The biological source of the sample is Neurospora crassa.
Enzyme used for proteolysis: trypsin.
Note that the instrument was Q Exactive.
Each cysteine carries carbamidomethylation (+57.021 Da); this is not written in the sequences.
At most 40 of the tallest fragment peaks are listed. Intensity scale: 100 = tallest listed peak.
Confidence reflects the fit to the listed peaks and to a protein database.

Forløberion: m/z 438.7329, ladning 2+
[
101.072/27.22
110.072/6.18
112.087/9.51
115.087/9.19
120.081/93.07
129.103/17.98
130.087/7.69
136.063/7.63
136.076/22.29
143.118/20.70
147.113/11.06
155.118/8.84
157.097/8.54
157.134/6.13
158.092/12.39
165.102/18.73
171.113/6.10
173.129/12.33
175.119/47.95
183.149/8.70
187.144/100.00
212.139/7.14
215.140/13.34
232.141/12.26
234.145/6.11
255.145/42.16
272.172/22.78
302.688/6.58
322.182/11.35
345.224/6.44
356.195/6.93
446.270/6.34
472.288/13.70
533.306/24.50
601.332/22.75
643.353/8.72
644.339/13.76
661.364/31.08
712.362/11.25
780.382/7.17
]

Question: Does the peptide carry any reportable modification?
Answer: None to report.

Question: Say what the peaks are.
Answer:
  120.081 imm F
  175.119 y(1)
  255.145 y(2)-NH3
  101.072 imm Q
  272.172 y(2)
  601.332 y(5)
  472.288 y(4)
  158.092 y(1)-NH3
  712.362 y(6)-NH3
  112.087 imm R-NH3
  356.195 y(6)-H2O++

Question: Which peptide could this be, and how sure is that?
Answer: FQESLPR
Estimated probability: 99%

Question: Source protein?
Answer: Carnitine O-acetyltransferase, mitochondrial (NCU08002, Q7SAN8), residues 60 to 66.

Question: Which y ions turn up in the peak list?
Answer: y1, y2, y4 and y5.

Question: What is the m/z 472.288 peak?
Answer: At m/z 472.288 the ion is y(4), which denotes the last 4 residues (SLPR), charge 1+.

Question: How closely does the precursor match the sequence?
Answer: Against the calculated m/z of 438.7323, the error is +1.3 ppm.